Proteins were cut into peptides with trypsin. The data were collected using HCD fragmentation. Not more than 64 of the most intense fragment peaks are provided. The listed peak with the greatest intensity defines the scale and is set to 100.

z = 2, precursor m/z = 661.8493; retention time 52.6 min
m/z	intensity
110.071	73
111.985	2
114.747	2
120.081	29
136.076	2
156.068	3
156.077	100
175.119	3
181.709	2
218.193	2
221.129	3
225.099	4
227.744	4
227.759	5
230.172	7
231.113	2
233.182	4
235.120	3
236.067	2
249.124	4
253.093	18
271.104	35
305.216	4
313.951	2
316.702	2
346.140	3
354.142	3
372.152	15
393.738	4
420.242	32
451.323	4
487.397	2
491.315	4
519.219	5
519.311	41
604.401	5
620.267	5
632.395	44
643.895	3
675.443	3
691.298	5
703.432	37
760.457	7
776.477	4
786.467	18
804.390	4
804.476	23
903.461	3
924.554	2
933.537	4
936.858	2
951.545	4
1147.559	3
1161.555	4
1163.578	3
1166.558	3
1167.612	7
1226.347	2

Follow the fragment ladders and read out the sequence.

For the precursor at m/z 661.8493 in charge state 2+, the neutral mass is 1321.684 Da.

y-ion ladder, read starting at the C-terminus, from H2O plus a proton (19.018):
y1 156.077: +137.059 = H
y2 271.104: +115.027 = D
y3 372.152: +101.048 = T
y4 519.219: +147.067 = F
y5 620.267: +101.048 = T
y7 804.390: +184.123 = possibly A + L/I (order not shown)
y8 903.461: +99.071 = V
From the last y ion to the whole peptide (MH+): 419.23 = D with the terminal +304.21

The b series is read from the N-terminus and starts from a proton (1.007):
b1 420.242: +419.235 = D with the terminal +304.21
b2 519.311: +99.069 = V
b3 632.395: +113.084 = L/I
b4 703.432: +71.037 = A
b5 804.476: +101.044 = T
b6 951.545: +147.069 = F
b8 1167.612: +216.067 = possibly D + T, or E + S (order not shown)
Remaining mass between the last b ion and MH+ - H2O: 137.07 = H

The matched peptide is [TMTpro]-DVIATFTDH, calculated mass 1321.684 Da. Note that the steps do not separate L from I.

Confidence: 99%
Peak assignments: y1 (156.077) | y2 (271.104) | y3 (372.152) | y4 (519.219) | y5 (620.267) | y7 (804.390) | y8 (903.461) | b1 (420.242) | b2 (519.311) | b3 (632.395) | b4 (703.432) | b5 (804.476) | b6 (951.545) | b8 (1167.612) | y2-H2O (253.093) | y3-H2O (354.142) | b5-H2O (786.467) | b6-H2O (933.537) | a2 (491.315) | a3 (604.401) | int TF-CO (221.129) | int TF-H2O (231.113) | int TF (249.124) | imm. H (110.071) | imm. F (120.081) | whole tag (305.216)